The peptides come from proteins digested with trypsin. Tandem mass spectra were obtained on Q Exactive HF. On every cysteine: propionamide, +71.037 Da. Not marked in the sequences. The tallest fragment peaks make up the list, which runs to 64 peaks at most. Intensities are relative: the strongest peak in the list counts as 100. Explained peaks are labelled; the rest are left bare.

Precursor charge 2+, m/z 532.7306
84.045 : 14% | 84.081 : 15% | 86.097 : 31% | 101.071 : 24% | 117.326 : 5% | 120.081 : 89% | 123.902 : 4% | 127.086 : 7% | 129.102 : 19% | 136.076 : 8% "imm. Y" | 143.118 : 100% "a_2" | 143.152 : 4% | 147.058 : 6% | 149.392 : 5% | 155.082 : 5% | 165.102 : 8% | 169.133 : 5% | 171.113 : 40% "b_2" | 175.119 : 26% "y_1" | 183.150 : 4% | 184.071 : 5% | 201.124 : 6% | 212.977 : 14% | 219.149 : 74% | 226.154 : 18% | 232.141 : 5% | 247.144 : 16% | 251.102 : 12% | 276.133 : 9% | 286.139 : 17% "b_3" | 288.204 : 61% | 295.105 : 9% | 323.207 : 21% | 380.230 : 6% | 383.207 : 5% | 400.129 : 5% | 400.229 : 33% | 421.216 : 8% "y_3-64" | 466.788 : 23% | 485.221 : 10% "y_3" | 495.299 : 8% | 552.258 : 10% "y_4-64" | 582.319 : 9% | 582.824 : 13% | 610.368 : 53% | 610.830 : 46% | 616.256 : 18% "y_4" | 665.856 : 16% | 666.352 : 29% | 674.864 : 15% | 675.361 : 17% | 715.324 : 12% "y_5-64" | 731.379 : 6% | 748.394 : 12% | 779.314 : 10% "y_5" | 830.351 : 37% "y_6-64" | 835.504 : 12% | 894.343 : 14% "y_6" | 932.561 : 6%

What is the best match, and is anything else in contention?
#1 AVDYMYM(ox)R, probability 90%
#2 AVDYM(ox)YMR, probability 10%
These differ only in where the modification sits.